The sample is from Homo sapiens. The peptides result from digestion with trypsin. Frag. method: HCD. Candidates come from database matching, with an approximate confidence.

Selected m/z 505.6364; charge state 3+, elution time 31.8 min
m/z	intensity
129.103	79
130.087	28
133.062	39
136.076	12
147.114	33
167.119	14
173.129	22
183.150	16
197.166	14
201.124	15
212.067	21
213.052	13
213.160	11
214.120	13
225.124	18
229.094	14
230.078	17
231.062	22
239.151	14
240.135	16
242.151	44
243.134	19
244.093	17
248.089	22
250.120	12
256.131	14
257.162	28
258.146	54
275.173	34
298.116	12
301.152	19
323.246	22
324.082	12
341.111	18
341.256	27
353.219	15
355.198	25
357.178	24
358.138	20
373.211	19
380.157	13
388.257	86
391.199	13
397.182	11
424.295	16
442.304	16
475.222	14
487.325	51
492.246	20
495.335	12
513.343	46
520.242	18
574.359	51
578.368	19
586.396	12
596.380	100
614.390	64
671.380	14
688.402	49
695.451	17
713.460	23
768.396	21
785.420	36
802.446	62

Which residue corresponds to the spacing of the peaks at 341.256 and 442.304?
Gap: 101.048 | Match: threonine (T) | Residue mass: 101.048

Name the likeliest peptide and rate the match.
KIVTATVNNSVLQK - 0.99

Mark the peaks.
129.10  y1-H2O
130.09  y1-NH3
147.11  y1
173.13  int(VT-CO)
201.12  int(VT)
213.16  int(IV)
214.12  int(VN)
229.09  int(NN)
242.15  int(LQ)
257.16  y2-H2O
258.15  y2-NH3
275.17  y2
301.15  int(NSV)
323.25  b3-H2O
341.26  b3
373.21  int(VTAT)
388.26  y3
424.30  b4-H2O
442.30  b4
487.33  y4
495.34  b5-H2O
513.34  b5
574.36  y5
586.40  a6
596.38  b6-H2O
614.39  b6
671.38  y6-NH3
688.40  y6
695.45  b7-H2O
713.46  b7
785.42  y7-NH3
802.45  y7

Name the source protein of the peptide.
Angiopoietin-2 (ANGPT2, O15123), residues 233 to 246.

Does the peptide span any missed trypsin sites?
1 skipped, after K1.

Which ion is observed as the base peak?
That's b6-H2O at m/z 596.380, in other words the first 6 residues (KIVTAT), charge 1+ after loss of water.

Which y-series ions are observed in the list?
y1, y2, y3, y4, y5, y6 and y7.